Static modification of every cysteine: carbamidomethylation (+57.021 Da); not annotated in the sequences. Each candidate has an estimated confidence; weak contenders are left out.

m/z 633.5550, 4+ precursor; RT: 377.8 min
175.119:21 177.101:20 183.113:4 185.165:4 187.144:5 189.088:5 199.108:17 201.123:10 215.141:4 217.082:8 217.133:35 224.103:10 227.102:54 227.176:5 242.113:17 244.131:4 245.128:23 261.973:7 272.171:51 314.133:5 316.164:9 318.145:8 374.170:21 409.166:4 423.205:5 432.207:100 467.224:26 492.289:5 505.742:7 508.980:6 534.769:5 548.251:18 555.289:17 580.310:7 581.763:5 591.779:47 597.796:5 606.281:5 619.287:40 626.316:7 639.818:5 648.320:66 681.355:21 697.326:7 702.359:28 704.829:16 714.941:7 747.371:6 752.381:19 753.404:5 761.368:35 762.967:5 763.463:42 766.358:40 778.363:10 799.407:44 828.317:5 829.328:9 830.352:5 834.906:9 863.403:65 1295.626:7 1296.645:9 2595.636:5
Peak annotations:
175.119: y1
199.108: b2
217.133: int(FP-CO)
227.102: int(PE)
245.128: int(FP)
272.171: y2
314.133: b3
316.164: int(PFA)
374.170: b7-NH3++
423.205: y7-H2O++
432.207: y7++
505.742: y8++
548.251: y4
555.289: y5-CH4SO
591.779: b11++
619.287: y5
639.818: b12-NH3++
648.320: b12++
702.359: y6-CH4SO
761.368: b14++
766.358: y6
778.363: y20+++
799.407: y7-CH4SO
834.906: b15++
863.403: y7
1295.626: b12
Candidate: TPDANKHGFVDIPEFPFAM[Oxidation]EPR (very high)
Modifications: oxidation on M19; Calculated mass: 2530.1951 Da; Precursor mass error: -1.7 ppm; Intensity explained: 69%; Bonds covered: 11 of 21; Precursor neutral mass: 2530.191 Da; Residues the ladder does not order: T1-P2, A4-D11, P13-E14, M19-E20

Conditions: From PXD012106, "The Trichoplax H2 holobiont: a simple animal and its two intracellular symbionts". In terms of species, the sample is from Trichoplax sp. H2. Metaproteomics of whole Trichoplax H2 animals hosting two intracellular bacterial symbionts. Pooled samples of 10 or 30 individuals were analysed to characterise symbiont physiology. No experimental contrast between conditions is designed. Experimental condition: material: whole animals. Digestion protease: trypsin. The measurements used Q Exactive as the mass spectrometer and HCD for fragmentation.